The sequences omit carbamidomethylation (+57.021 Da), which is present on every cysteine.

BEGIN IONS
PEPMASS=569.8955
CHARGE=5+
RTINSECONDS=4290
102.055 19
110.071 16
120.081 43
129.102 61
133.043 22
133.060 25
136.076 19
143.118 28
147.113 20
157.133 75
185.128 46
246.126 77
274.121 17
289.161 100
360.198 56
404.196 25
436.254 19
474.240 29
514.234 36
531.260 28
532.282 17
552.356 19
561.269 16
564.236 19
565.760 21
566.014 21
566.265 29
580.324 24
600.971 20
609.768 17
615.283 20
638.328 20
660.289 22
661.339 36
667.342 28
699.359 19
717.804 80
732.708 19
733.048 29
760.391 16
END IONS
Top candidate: ALVVHELEDDLGKGGHELSLTTGNAGGR [90%]
Modified residues: none; Elemental formula: C120H197N37O43; Theoretical neutral mass: 2844.4366 Da; Error: +1.6 ppm; Share of listed intensity explained: 38%; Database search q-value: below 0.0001
What each peak is: {"y3 +GGR": 289.161, "y4 +A": 360.198, "y5 +N": 474.240, "y6 +G": 531.260, "b2 +AL": 185.128, "b18+++": 638.328, "b19+++ +S": 667.342, "y6-NH3": 514.234, "y7-NH3": 615.283, "a2": 157.133, "immonium E": 102.055, "immonium H": 110.071}

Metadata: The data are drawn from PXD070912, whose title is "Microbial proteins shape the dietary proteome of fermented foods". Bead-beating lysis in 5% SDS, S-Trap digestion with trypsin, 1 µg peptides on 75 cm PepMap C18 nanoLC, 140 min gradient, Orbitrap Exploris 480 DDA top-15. Sample conditions: material: tempeh; extract: SDS lysate, S-Trap tryptic peptides. Protease used: trypsin. Data were collected with HCD fragmentation on Orbitrap Exploris 480.